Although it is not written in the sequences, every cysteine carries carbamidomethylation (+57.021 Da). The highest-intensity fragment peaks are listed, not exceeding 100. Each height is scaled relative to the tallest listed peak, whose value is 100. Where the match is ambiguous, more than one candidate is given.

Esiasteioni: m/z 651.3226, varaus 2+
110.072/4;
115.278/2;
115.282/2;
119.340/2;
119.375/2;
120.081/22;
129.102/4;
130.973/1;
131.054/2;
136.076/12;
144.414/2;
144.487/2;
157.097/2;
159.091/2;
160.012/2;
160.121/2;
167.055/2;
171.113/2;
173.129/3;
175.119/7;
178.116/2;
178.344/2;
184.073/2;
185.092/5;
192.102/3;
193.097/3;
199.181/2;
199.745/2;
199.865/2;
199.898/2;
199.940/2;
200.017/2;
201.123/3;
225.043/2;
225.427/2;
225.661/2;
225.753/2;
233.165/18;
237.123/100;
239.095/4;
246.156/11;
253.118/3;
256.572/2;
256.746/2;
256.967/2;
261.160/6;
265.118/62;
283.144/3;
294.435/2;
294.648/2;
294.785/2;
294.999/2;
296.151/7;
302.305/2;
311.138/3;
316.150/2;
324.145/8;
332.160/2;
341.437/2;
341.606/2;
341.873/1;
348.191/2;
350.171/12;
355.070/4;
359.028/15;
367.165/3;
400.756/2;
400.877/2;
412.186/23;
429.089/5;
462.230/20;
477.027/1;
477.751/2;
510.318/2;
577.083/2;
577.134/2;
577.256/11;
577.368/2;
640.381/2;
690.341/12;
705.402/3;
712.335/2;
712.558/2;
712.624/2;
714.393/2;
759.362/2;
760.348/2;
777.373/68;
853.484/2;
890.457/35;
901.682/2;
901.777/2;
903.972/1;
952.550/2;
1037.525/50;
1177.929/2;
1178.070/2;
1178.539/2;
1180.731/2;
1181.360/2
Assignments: 120.081 -> immonium F, 136.076 -> immonium Y, 173.129 -> int. IS-CO, 175.119 -> y1, 201.123 -> int. IS, 233.165 -> int. FI-CO, 237.123 -> a2, 246.156 -> y2, 261.160 -> int. FI, 265.118 -> b2, 283.144 -> int. YF-CO, 311.138 -> int. YF, 316.150 -> int. SLD, 348.191 -> int. FIS, 412.186 -> b3, 462.230 -> y4, 577.256 -> y5, 690.341 -> y6, 759.362 -> y7-H2O, 760.348 -> y7-NH3, 777.373 -> y7, 890.457 -> y8, 1037.525 -> y9
Suggested sequence: TYFISLDSEAR
How sure: 99%
Mods: none
Formula: C58H88N14O20
Mass error: +0.5 ppm
Matched intensity: 71%
Bond coverage: 8 of 10
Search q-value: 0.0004
Protein: RNA export factor NXT1 (A0A0F7SHL6)
Location: 20-30
Protein's organism: Phaffia rhodozyma
Stretches of unproven order: T1-Y2, S8-E9

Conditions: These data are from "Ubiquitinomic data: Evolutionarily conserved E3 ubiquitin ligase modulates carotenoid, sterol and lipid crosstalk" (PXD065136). This sample is of Phaffia rhodozyma origin. The sample: strain: CBS 6938; material: cells; time: 12 h culture; extract: K-ε-GG ubiquitin remnant peptide enrichment. Proteins were cut into peptides with trypsin. Spectra were recorded on Q Exactive HF-X using HCD fragmentation.